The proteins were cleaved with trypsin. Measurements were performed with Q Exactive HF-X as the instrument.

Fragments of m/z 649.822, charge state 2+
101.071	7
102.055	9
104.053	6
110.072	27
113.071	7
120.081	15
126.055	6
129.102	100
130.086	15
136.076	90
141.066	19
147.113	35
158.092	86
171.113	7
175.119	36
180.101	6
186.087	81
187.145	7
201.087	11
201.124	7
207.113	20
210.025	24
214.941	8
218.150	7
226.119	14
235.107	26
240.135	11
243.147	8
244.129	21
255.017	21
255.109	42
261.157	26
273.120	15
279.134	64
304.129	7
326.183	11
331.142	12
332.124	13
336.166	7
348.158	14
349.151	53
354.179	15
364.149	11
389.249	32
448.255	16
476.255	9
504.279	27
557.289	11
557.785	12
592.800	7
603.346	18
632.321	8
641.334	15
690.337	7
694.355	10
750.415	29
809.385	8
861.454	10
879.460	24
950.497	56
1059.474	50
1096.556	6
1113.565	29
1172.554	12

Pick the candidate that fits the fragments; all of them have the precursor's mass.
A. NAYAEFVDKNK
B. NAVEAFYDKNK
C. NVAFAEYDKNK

A.

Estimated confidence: secure, 99%
Explained peaks:
| m/z | ion |
|---|---|
| 102.06 | imm. E |
| 120.08 | imm. F |
| 129.10 | y1-H2O |
| 130.09 | y1-NH3 |
| 136.08 | imm. Y |
| 147.11 | y1 |
| 158.09 | a2 |
| 186.09 | b2 |
| 201.09 | int(AE) |
| 207.11 | int(AY-CO) |
| 235.11 | int(AY) |
| 243.15 | y2-H2O |
| 244.13 | y2-NH3 |
| 261.16 | y2 |
| 331.14 | b3-H2O |
| 332.12 | b3-NH3 |
| 348.16 | int(AEF) |
| 349.15 | b3 |
| 364.15 | int(YAE) |
| 389.25 | y3 |
| 504.28 | y4 |
| 557.29 | y9++ |
| 557.79 | y9++ M+1 |
| 592.80 | y10++ |
| 603.35 | y5 |
| 750.42 | y6 |
| 861.45 | y7-H2O |
| 879.46 | y7 |
| 950.50 | y8 |
| 1113.57 | y9 |